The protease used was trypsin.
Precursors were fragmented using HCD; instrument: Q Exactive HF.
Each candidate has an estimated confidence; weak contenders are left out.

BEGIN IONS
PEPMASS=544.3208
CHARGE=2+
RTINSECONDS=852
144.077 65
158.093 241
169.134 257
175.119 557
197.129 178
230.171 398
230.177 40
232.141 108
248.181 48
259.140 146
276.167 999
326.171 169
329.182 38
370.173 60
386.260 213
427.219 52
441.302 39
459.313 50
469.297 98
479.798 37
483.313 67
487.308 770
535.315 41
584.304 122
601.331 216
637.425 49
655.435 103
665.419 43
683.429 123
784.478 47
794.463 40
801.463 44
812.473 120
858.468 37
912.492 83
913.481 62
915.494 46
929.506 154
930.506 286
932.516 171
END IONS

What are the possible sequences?
EK(tmt)PVETR - confident, 98%

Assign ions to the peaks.
y1+ 175.119, y2+ 276.167, y5+ 601.331, y6++ 479.798, b2+ 487.308, b4+ 683.429, b5+ 812.473, y1-NH3+ 158.093, y2-NH3+ 259.140, y5-NH3+ 584.304, b2-H2O+ 469.297, b4-H2O+ 665.419, b5-H2O+ 794.463, a2+ 459.313, a4+ 655.435, a5+ 784.478, precursor-H2O++ 535.315, internal PV-CO 169.134, internal PV 197.129, internal PVE 326.171, internal PVET 427.219, intact tag 230.171

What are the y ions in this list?
y1, y2, y5 and y6.